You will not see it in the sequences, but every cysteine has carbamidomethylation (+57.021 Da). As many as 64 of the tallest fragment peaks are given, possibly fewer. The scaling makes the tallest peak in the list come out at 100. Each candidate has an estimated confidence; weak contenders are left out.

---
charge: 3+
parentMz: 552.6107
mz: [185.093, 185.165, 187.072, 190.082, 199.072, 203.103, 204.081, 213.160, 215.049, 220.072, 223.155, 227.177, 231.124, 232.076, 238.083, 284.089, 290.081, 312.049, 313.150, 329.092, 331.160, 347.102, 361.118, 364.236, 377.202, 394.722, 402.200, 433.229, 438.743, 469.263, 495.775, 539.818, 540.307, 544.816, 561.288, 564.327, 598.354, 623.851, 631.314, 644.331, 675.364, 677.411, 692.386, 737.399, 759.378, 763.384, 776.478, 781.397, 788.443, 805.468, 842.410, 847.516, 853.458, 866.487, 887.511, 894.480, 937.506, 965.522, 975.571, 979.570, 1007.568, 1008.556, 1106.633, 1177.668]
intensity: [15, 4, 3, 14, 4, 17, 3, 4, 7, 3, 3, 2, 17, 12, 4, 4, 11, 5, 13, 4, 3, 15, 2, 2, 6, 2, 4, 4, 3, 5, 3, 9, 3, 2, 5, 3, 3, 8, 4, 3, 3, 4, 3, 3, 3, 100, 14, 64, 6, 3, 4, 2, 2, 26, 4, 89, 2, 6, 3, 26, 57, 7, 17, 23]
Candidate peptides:
#1 TTQANKHIIVACEGN, probability 0.99
Calculated mass: 1654.8097 Da
Precursor mass error: +0.3 ppm
Share of listed intensity explained: 76%
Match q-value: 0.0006
Protein: Ribonuclease pancreatic (RNASE1, P61823)
Location: 125-139
Organism: Bos taurus
Observed mass: 1654.810 Da
Specificity: one end was not made by the enzyme
Peak assignments: 763.384 = b7-H2O; 894.480 = b8; 781.397 = b7; 1007.568 = b9; 866.487 = a8; 979.570 = a9; 1177.668 = b11; 1106.633 = b10; 203.103 = b2; 347.102 = int(CEG); 185.093 = b2-H2O; 190.082 = y2; 313.150 = b3-H2O; 232.076 = int(AC); 290.081 = int(CE); 402.200 = b4; 213.160 = int(IV); 185.165 = int(IV-CO); 329.092 = int(CEG-H2O); 331.160 = b3; 438.743 = b8-H2O^2+; 495.775 = b9-NH3^2+; 187.072 = int(EG); 204.081 = int(AC-CO); 644.331 = b6; 227.177 = int(II); 361.118 = int(ACE); 364.236 = int(HII); 544.816 = b10-H2O^2+

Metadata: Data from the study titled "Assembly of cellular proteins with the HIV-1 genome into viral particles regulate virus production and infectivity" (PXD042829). The biological material was derived from Homo sapiens. Experimental condition: strain: SupT1; material: virion RNA interactome capture eluate (oligo(dT) capture of purified viral particles). The peptides result from digestion with trypsin. What were the spectra measured on? Q Exactive. Peaks come from MaxQuant's processed lists, in which most multiply charged fragments are given as 1+.